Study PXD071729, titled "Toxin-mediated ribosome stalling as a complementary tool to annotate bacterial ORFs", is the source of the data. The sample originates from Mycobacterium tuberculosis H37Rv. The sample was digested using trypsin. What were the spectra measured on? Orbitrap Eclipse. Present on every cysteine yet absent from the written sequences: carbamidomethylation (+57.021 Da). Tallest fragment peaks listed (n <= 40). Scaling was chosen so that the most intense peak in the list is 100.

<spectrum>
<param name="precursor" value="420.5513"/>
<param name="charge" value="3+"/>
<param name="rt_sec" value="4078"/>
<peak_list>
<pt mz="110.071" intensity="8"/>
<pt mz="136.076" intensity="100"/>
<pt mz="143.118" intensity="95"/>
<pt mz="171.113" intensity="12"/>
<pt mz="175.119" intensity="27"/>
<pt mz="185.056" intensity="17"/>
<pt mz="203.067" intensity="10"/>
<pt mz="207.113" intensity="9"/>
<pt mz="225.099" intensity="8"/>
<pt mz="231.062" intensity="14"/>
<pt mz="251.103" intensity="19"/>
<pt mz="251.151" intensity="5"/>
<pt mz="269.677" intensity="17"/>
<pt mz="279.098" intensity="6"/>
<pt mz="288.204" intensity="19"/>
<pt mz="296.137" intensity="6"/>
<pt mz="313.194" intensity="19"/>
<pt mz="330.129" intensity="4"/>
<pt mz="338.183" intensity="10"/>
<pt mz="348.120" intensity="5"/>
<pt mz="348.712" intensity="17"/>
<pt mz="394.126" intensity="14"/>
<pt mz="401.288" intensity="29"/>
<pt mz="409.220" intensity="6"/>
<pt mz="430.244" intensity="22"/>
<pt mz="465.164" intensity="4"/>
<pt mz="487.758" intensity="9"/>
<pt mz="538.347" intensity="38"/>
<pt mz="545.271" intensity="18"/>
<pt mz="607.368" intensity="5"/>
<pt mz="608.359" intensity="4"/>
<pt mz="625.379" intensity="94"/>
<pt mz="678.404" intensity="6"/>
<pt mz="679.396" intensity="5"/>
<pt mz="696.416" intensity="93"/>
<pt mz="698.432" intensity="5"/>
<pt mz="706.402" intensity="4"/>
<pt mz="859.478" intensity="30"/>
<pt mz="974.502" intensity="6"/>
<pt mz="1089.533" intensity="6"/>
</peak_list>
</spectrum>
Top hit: AVDDYASHLLR (secure, 99%)
Mods: none; Error: +1.2 ppm; Bond coverage: 9 of 10; Protein: Uncharacterized protein Rv2411c (Rv2411c, P9WLA9); Position in protein: 220-230; Species: Mycobacterium tuberculosis; Measured neutral mass: 1258.632 Da
Annotation:
110.071 → H immonium
136.076 → Y immonium
143.118 → a2
171.113 → b2
175.119 → y1
203.067 → internal-DD-CO
225.099 → internal-SH
231.062 → internal-DD
251.103 → internal-DY-CO
251.151 → internal-HL
269.677 → y4²⁺
279.098 → internal-DY
288.204 → y2
296.137 → internal-ASH
313.194 → y5²⁺
330.129 → internal-VDD
338.183 → internal-SHL
348.712 → y6²⁺
394.126 → internal-DDY
401.288 → y3
409.220 → internal-ASHL
430.244 → y7²⁺
465.164 → internal-DDYA
487.758 → y8²⁺
538.347 → y4
545.271 → y9²⁺
607.368 → y5-H2O
608.359 → y5-NH3
625.379 → y5
678.404 → y6-H2O
679.396 → y6-NH3
696.416 → y6
859.478 → y7
974.502 → y8
1089.533 → y9